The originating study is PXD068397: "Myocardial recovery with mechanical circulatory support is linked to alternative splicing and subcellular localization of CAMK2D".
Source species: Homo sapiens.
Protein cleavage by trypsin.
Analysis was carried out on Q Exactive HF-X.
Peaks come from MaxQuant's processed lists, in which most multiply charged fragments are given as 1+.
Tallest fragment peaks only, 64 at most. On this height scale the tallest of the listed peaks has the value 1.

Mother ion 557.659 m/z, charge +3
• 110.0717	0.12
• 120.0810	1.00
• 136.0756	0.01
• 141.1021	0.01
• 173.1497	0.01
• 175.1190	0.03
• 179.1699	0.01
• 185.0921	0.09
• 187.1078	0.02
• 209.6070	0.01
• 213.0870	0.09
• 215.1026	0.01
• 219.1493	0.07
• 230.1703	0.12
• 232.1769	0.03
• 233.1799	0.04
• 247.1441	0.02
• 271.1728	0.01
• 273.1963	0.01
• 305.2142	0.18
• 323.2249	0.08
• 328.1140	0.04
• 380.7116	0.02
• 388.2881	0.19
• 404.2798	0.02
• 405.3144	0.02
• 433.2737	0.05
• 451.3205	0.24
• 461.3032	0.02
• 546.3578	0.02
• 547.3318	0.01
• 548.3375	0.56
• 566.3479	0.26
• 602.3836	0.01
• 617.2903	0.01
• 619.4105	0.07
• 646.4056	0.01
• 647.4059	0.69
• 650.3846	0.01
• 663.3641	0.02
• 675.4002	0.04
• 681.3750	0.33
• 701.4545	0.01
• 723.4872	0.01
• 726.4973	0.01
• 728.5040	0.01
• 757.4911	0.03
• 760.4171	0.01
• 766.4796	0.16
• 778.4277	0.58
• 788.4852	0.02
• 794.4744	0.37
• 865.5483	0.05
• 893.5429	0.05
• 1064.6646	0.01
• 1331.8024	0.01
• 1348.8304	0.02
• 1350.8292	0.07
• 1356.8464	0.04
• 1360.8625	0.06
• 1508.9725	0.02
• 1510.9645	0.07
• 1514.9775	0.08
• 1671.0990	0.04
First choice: K[+304.2071]DVFVPDDK[+304.2071]
Probability: 98%
Modifications: a TMTpro tag on K1 and a TMTpro tag on K9; Formula: C64[13C]14H125N13[15N]4O22; Theoretical neutral mass: 1669.9536 Da; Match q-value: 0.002; Protein: Myosin-7 (MYH7, P12883); Observed mass: 1669.955 Da; Order not fixed by the main ion series: K1-D2
Assignments:
y1 451.3205
y2 566.3479
y3 681.3750
y4 778.4277
b2 548.3375
b3 647.4059
b4 794.4744
b5 893.5429
y3-H2O 663.3641
y4-H2O 760.4171
y4-H2O++ 380.7116
a1 405.3144
a3 619.4105
a4 766.4796
a5 865.5483
internal PD-CO 185.0921
internal DV-CO 187.1078
internal PD 213.0870
internal DV 215.1026
internal VF-CO 219.1493
internal VF 247.1441
internal PDD 328.1140
F immonium 120.0810
whole tag 305.2142